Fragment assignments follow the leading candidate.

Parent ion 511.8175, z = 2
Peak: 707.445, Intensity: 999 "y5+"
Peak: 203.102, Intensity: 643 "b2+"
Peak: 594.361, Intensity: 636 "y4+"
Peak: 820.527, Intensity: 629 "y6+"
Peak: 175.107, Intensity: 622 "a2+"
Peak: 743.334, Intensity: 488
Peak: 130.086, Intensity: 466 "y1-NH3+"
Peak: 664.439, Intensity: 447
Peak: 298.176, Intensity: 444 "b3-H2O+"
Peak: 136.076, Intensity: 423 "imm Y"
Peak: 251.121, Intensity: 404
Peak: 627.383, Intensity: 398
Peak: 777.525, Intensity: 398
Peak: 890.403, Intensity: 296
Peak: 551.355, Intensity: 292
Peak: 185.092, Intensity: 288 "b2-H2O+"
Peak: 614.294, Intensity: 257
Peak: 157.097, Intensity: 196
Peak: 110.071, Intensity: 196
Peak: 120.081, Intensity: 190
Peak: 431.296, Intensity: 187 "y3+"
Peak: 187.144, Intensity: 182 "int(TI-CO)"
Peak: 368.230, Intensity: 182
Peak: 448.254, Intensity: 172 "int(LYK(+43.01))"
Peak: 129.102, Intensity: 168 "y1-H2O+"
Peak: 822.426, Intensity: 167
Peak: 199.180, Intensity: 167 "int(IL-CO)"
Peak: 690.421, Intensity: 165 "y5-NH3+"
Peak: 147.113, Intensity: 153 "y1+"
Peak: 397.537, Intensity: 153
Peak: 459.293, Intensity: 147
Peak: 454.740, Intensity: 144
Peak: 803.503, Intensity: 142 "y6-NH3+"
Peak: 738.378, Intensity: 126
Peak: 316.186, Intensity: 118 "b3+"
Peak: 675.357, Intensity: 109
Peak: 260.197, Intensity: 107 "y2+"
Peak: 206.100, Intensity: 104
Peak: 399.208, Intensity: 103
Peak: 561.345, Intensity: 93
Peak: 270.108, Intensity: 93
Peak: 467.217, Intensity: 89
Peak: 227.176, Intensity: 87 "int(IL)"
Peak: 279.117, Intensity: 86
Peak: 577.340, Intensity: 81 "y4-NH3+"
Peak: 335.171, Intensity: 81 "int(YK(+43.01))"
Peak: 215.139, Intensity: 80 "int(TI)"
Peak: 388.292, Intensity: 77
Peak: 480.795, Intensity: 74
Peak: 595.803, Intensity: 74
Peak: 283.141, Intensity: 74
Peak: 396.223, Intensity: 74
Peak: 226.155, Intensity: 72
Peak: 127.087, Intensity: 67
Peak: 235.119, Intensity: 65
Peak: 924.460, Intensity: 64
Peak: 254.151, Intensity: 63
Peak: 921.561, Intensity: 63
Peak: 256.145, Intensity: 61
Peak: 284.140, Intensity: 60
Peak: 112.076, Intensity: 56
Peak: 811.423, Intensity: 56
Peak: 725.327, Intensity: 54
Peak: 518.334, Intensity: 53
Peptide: TTILYK(+43.01)LK
P(correct): 85%
Calculated mass: 1021.6172 Da; Bonds covered: 6 of 7; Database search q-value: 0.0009

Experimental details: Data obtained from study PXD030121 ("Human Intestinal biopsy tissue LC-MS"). The sample was obtained from Homo sapiens. Sample conditions: material: colon biopsy tissue; clinical group: severe ulcerative colitis; treatment: none (no infliximab history). Digested with trypsin. MS instrument: Orbitrap Exploris 480 | fragmentation: HCD.